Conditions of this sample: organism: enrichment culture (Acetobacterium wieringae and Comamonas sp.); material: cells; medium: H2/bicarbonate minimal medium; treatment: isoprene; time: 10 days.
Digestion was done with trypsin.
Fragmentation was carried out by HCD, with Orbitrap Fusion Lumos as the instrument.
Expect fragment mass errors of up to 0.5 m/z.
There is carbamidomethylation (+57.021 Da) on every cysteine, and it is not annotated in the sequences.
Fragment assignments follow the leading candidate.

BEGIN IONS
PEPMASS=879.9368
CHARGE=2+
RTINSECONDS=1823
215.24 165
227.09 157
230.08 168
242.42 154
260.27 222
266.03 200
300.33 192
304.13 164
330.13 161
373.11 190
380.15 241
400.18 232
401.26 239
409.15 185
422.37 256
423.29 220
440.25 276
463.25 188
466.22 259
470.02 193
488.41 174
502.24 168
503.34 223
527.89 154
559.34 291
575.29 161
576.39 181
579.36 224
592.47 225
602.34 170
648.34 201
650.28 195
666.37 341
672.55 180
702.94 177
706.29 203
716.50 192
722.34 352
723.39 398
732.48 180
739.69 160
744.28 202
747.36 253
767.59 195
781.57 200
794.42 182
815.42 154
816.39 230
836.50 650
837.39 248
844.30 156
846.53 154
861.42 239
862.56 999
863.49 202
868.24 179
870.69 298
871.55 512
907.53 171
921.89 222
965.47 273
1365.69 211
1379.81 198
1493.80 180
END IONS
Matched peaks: y2 +IK 260.27; y3 +Y 423.29; y6 +NQE 794.42; y7 +I 907.53; y11 1379.81; y12 +N 1493.80; y12^2+ 747.36; b2 +HQ 266.03; b3 +N 380.15; b6 +TIE 723.39; b8 +EI 965.47; b4-18 463.25; b5-18 576.39; b6-17 706.29
Peptide candidates:
1) HQNTIEEINQEYIK (0.99)
Chemical formula: C76H119N21O27
Precursor mass error: +0.4 ppm
Bonds covered: 7 of 13
Residues whose order the peaks leave open: H1-Q2, T4-E6, N9-E11, I13-K14